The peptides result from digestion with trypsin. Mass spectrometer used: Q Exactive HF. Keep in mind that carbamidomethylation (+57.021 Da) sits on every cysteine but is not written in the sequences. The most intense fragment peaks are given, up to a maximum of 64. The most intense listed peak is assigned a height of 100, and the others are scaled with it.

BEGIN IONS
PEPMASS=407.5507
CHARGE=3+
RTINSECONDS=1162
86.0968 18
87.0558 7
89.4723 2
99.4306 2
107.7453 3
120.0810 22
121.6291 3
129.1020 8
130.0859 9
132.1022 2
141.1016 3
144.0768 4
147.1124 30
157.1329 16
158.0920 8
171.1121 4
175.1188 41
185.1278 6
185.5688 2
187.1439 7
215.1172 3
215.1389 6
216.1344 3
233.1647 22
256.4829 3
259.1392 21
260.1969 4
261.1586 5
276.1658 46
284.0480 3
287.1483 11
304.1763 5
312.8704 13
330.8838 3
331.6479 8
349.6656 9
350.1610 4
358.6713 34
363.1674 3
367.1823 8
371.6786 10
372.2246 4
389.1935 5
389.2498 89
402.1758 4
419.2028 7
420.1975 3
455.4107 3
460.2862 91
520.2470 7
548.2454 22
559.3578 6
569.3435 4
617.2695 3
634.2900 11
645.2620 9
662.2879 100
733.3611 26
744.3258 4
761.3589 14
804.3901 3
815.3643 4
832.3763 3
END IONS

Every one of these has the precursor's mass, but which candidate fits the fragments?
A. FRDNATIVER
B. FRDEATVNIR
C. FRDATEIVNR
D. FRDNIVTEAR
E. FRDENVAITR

Best fit: E
b and y ion matches: 3 for A, 4 for B, 3 for C, 3 for D and 11 for E.

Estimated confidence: 99%
Assignments: y1 = 175.12; y2 = 276.17; y3 = 389.25; y4 = 460.29; y5 = 559.36; b2 = 304.18; b3 = 419.20; b4 = 548.25; b5 = 662.29; b5(2+) = 331.65; b6 = 761.36; y1-17 = 158.09; y2-17 = 259.14; y3-17 = 372.22; b2-17 = 287.15; b2-17(2+) = 144.08; b3-17 = 402.18; b5-17 = 645.26; b6-17 = 744.33; b7-17 = 815.36; a4 = 520.25; a5 = 634.29; a6 = 733.36; AI-28 internal = 157.13; VA internal = 171.11; AI internal = 185.13; IT-28 internal = 187.14; IT internal = 215.14; immonium L/I = 86.10; immonium N = 87.06; immonium F = 120.08